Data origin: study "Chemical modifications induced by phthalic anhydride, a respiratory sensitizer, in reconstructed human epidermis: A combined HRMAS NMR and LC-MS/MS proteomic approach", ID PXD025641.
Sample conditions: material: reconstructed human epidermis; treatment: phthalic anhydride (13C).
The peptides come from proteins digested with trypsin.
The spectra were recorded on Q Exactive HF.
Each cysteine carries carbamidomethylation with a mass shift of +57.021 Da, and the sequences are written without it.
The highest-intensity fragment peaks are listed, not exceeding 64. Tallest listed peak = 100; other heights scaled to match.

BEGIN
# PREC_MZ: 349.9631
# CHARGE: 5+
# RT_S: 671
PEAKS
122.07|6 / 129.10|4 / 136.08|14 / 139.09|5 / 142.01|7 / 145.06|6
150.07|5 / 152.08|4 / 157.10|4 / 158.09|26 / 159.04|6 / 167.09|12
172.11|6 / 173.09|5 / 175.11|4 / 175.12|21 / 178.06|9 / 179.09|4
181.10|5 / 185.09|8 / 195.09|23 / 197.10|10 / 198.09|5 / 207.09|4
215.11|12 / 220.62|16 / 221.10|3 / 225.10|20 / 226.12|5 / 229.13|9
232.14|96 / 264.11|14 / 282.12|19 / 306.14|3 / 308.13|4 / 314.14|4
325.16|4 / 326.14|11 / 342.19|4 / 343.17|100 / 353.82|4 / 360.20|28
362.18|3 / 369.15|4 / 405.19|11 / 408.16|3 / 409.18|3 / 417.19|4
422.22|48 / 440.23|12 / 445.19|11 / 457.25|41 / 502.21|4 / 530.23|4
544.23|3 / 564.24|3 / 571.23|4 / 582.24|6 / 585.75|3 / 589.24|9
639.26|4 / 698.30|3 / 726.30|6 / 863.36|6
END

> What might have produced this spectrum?
- SGHSGYHHSHTTPQGR | 99%

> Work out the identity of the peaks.
136.08	Imm-Y
145.06	b2
158.09	y1-NH3
167.09	int GH-CO
175.12	y1
195.09	int GH
197.10	int HS-CO
207.09	int HS-H2O
215.11	y2-NH3
220.62	y4-NH3^2
225.10	int HS
226.12	int PQ
229.13	y4^2
232.14	y2
264.11	b3-H2O
282.12	b3
342.19	y3-H2O
343.17	y3-NH3
360.20	y3
369.15	b4
408.16	b5-H2O
440.23	y4-NH3
457.25	y4
544.23	b10^2
571.23	b6-H2O
585.75	b11-H2O^2
589.24	b6
698.30	a7
726.30	b7
863.36	b8